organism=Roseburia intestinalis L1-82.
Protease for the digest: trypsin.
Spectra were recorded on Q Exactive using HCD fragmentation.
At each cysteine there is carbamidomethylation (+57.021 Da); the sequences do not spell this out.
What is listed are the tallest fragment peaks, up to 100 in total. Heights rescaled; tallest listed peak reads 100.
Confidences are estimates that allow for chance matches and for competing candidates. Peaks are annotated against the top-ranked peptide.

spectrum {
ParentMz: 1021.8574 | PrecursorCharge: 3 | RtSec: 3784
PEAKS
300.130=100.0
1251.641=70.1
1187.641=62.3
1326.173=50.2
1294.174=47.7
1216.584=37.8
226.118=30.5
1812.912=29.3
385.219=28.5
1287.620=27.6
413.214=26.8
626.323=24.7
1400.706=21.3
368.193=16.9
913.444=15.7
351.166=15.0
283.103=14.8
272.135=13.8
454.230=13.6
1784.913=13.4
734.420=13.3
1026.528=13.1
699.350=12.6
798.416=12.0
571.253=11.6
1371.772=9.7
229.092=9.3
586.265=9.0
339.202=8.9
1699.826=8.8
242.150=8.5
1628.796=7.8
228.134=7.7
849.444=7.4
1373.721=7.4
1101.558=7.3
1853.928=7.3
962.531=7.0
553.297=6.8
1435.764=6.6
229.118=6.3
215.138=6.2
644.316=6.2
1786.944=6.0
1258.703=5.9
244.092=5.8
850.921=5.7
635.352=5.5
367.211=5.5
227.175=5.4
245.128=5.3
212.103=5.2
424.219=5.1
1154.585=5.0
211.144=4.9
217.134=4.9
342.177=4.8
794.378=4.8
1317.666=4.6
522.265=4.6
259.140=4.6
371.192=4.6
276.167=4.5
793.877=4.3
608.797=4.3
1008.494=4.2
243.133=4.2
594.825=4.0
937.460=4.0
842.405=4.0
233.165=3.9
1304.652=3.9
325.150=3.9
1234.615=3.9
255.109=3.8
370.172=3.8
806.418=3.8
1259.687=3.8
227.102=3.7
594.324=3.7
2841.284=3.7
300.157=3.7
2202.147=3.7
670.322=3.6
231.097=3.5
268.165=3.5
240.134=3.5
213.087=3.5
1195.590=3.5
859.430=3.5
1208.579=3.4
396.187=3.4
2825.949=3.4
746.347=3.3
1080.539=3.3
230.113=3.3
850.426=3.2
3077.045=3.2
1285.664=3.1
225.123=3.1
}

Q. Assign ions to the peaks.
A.
- y2 +TR, 276.167
- y3++ +M[+15.9949], 212.103
- y4 +Y, 586.265
- y5 +L, 699.350
- y6 +V, 798.416
- y7 +D, 913.444
- y8 +L, 1026.528
- y9 +Q, 1154.585
- y10 +P, 1251.641
- y10++, 626.323
- y12 +AI, 1435.764
- y22++, 1326.173
- b3 +ANN, 300.130
- b4 +I, 413.214
- b14, 1628.796
- b15 +A, 1699.826
- b16 +I, 1812.912
- y2-NH3, 259.140
- y4-CH4SO, 522.265
- y5-CH4SO, 635.352
- y6-CH4SO, 734.420
- y7-CH4SO, 849.444
- y8-CH4SO, 962.531
- y10-CH4SO, 1187.641
- y10-NH3, 1234.615
- y10-CH4SO++, 594.324
- y12-CH4SO, 1371.772
- y20-NH3++, 1195.590
- y22-CH4SO++, 1294.174
- y22-NH3++, 1317.666
- y23-H2O++, 1373.721
- b3-NH3, 283.103
- b4-NH3, 396.187
- a3, 272.135
- a4, 385.219
- a16, 1784.913
- int IP, 211.144
- int TE-H2O, 213.087
- int LE-CO, 215.138
- int PF-CO, 217.134
- int LE-H2O, 225.123
- int PQ, 226.118
- int NI, 228.134
- int NN, 229.092
- int EV, 229.118
- int TE, 231.097
- int QL, 242.150
- int LE, 243.133
- int PF, 245.128
- int DAI, 300.157
- int IPQ, 339.202
- int NNI, 342.177
- int PQLD, 454.230
- int PQLDV, 553.297
- y10-CH4SO++ M+1, 594.825

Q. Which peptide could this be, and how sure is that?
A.
* ANNIPFTEVERLEDAIPQLDVLYM[+15.9949]TR [99%]

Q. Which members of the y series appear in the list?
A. y2, y3, y4, y5, y6, y7, y8, y9, y10, y12 and y22.

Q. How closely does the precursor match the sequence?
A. The expected m/z is 1021.8534, making the error +3.9 ppm.

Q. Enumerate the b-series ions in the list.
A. b3, b4, b14, b15 and b16.